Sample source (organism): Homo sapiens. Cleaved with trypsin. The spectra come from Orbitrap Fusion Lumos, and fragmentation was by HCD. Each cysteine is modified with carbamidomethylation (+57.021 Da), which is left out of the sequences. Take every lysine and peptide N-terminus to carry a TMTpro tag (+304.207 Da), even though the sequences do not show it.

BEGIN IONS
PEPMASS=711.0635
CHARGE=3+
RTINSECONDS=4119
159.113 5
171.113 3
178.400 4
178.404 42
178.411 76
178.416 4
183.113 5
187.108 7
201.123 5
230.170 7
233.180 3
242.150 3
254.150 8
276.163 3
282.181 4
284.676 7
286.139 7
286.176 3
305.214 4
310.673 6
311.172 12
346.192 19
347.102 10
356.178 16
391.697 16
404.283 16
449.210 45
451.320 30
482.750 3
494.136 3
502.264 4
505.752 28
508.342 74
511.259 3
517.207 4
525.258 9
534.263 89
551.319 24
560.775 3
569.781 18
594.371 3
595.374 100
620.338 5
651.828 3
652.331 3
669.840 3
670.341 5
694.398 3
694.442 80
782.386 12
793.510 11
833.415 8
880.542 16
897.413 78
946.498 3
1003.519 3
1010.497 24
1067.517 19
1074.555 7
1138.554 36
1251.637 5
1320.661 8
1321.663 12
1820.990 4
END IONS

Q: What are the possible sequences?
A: {"VM[Oxidation]CADLGALSVVSGK": 0.99}

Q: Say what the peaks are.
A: 451.320: y(1), 508.342: y(2), 595.374: y(3), 694.442: y(4), 793.510: y(5), 880.542: y(6), 404.283: b(1), 551.319: b(2), 782.386: b(4), 897.413: b(5), 1010.497: b(6), 1067.517: b(7), 1138.554: b(8), 1251.637: b(9), 833.415: b(5)-CH4SO, 946.498: b(6)-CH4SO, 1003.519: b(7)-CH4SO, 1074.555: b(8)-CH4SO, 1320.661: b(10)-H2O, 159.113: internal-SV-CO, 171.113: internal-LG, 183.113: internal-LS-H2O, 187.108: internal-SV, 201.123: internal-LS, 242.150: internal-LGA, 286.139: internal-DLG, 286.176: internal-SVV, 347.102: internal-CAD, 494.136: internal-M[Oxidation]CAD, 305.214: whole tag

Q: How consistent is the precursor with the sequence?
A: Taking 711.0631 as the calculated m/z, the error equals +0.6 ppm.